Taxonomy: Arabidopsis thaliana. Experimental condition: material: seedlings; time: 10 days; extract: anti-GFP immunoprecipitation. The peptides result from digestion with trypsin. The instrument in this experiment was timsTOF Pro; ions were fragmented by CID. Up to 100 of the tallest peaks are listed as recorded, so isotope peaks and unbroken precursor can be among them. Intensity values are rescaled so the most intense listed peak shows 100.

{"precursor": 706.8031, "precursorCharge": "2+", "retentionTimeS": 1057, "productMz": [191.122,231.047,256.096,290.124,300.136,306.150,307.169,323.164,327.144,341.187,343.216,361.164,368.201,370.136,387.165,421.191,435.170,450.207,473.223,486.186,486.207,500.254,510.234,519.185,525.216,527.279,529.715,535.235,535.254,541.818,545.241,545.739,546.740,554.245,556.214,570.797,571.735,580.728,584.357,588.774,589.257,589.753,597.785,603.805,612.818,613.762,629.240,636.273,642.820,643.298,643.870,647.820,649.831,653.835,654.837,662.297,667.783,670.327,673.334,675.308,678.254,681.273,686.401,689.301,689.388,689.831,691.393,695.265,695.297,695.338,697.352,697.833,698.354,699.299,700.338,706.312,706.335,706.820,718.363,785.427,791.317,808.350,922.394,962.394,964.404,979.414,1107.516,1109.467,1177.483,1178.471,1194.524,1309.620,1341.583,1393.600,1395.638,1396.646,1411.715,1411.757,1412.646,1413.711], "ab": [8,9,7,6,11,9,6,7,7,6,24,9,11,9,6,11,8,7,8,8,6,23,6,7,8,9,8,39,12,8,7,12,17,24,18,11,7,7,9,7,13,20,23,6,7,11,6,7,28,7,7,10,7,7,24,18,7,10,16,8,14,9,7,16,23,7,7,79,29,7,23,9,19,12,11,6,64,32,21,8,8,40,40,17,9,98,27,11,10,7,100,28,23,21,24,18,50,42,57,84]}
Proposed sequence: AFSQGNLC[Carbamidomethyl]NNC[Carbamidomethyl]K (confident)
Elemental formula: C56H89N19O20S2 | Calculated monoisotopic mass: 1411.5973 Da | Precursor mass error: -4.0 ppm | Neutral mass: 1411.592 Da | Order taken from the database: N10-K12
Matched peaks: a2 at 191.12; y2-NH3 at 290.12; int. QGN at 300.14; b3 at 306.15; int. SQGN at 387.17; y3 at 421.19; b5-H2O at 473.22; y4 at 535.24; y9-NH3++ at 545.74; y9++ at 554.25; y10-NH3++ at 589.26; y11-H2O++ at 662.30; y5-NH3 at 678.25; y5 at 695.27; b7-H2O at 700.34; b7 at 718.36; y6-NH3 at 791.32; y6 at 808.35; y7 at 922.39; y8-NH3 at 962.39; y8 at 979.41; y10-NH3 at 1177.48; y10 at 1194.52; y11 at 1341.58